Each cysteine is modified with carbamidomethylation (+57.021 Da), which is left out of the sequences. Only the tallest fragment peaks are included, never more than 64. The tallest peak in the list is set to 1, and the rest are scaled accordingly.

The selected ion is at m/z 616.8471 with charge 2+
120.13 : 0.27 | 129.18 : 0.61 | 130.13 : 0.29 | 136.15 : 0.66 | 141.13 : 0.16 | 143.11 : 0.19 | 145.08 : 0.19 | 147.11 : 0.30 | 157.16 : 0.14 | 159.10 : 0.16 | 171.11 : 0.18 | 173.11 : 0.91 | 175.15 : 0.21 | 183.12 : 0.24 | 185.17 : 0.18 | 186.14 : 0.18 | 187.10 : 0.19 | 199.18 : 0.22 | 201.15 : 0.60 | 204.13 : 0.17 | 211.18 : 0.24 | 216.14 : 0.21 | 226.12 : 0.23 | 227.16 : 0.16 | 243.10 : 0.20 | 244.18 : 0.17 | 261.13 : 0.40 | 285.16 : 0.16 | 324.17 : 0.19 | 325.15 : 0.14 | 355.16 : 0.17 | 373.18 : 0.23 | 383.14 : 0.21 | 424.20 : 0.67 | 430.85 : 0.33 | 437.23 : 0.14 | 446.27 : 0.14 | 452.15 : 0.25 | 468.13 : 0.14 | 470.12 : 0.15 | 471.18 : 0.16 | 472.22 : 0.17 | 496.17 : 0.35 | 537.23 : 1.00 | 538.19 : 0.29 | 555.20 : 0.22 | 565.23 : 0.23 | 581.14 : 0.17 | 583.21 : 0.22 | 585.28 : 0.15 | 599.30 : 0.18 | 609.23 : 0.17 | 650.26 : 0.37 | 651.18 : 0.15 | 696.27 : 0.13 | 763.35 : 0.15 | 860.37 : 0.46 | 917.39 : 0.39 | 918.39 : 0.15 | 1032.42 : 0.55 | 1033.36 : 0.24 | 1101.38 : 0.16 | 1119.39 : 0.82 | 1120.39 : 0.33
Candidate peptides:
1. ISN(+0.98)GPLIIYNK, probability 0.99
Modifications: deamidation on N3
Chemical formula: C57H93N13O17
Calculated mass: 1231.6812 Da
Matched intensity: 63%
Observed mass: 1231.680 Da
Residues whose order the peaks leave open: none
Peaks accounted for: y4 (537.23) | a2 (173.11) | y10 (1119.39) | y3 (424.20) | Imm-Y (136.15) | y1-18 (129.18) | b2 (201.15) | y9 (1032.42) | y7 (860.37) | y2 (261.13) | y8 (917.39) | y5 (650.26) | y10 iso1 (1120.39) | y7^2 (430.85) | y1 (147.11) | y4 iso1 (538.19) | b5-18 (452.15) | y9 iso1 (1033.36) | b2-18 (183.12) | b6-18 (565.23) | b4 (373.18) | b6 (583.21) | y2-18 (243.10) | b4-18 (355.16) | y8 iso1 (918.39) | y6 (763.35) | y5 iso1 (651.18) | b5 (470.12) | b7 (696.27)

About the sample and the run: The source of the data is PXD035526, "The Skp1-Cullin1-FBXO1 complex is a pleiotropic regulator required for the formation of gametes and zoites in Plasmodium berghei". This one is from Plasmodium berghei anka. Fragment m/z values are accurate only to about 0.5.